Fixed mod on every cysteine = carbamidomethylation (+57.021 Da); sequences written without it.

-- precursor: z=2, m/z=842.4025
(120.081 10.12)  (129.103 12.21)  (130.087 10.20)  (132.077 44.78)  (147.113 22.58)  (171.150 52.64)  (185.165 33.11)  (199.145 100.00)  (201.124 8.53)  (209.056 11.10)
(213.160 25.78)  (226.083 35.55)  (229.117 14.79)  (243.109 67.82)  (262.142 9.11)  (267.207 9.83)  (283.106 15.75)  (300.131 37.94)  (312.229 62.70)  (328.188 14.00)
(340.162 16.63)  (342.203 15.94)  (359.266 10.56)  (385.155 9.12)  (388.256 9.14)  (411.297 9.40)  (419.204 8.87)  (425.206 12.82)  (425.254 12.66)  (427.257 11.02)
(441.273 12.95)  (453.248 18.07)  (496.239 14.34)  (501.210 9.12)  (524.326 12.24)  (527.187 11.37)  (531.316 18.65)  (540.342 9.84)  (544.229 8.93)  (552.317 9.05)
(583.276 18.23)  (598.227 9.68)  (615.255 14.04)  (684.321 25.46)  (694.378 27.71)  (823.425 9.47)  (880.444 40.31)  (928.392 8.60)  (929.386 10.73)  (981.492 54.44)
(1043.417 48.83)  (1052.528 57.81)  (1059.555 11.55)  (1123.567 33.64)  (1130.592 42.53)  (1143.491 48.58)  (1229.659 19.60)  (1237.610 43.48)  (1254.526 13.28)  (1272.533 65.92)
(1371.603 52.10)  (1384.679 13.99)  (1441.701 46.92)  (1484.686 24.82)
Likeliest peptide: NQGFNAATGEYGDLVK (prob. 0.99)
Monoisotopic mass: 1682.7900 Da; Precursor mass error: +0.3 ppm; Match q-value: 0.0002; From protein: Chaperonin GroEL (groL2, A0ABY3Z609)
Matched peaks: 120.081 [F immonium]; 129.103 [y1-H2O]; 130.087 [y1-NH3]; 147.113 [y1]; 226.083 [b2-NH3]; 243.109 [b2]; 283.106 [b3-NH3]; 300.131 [b3]; 328.188 [internal DLV]; 359.266 [y3]; 531.316 [y5]; 615.255 [b6-NH3]; 694.378 [y6]; 823.425 [y7]; 880.444 [y8]; 981.492 [y9]; 1052.528 [y10]; 1123.567 [y11]; 1237.610 [y12]; 1384.679 [y13]; 1441.701 [y14]

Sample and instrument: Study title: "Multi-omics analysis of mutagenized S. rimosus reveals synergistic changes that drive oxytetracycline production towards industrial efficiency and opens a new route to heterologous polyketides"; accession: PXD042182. Sample: Streptomyces rimosus subsp. rimosus. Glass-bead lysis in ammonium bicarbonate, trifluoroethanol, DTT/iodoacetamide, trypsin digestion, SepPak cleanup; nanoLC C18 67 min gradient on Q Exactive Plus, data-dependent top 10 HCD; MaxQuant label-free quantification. Recorded for this sample: material: cells. Protein digestion was performed with trypsin. Fragment peaks have been charge-reduced to 1+ wherever their charge could be determined.